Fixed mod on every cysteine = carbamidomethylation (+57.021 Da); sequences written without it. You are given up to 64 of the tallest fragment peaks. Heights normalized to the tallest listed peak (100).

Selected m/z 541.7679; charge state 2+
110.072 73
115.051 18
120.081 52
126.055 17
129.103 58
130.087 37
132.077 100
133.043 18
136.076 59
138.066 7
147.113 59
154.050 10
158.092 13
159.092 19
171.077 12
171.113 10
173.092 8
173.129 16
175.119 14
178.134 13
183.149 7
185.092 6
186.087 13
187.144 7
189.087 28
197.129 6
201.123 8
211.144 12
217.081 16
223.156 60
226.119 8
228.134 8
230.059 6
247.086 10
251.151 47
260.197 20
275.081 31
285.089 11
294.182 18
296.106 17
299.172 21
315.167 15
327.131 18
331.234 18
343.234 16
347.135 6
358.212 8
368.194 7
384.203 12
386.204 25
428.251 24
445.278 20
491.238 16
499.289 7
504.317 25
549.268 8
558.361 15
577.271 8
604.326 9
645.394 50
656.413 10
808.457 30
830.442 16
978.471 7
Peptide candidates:
1. NCYSLNALK	0.99
Mods: only the fixed ones
Elemental formula: C46H75N13O15S
Theoretical neutral mass: 1081.5226 Da
Mass error: -1.3 ppm
Matched intensity: 38%
Bond coverage: 7 of 8
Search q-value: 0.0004
Neutral mass: 1081.521 Da
Order taken from the database: N1-C2
Fragment ions: 136.076 -> immonium Y | 147.113 -> y1 | 129.103 -> y1-H2O | 645.394 -> y6 | 130.087 -> y1-NH3 | 275.081 -> b2 | 808.457 -> y7 | 386.204 -> internal SLNA | 428.251 -> y4-NH3 | 299.172 -> internal LNA | 445.278 -> y4 | 260.197 -> y2 | 331.234 -> y3 | 133.043 -> immonium C(cam) | 315.167 -> internal SLN | 558.361 -> y5 | 247.086 -> a2

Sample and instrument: Species in the dataset: Spodoptera frugiperda and Trichoplusia ni. Sample details: strain: Sf21; material: cells; extract: tryptic peptides, high pH reversed-phase prefractionated; method: MaxQuant Andromeda peak list, HCD FTMS. Protein digestion was performed with trypsin. Peaks come from MaxQuant's processed lists, in which most multiply charged fragments are given as 1+.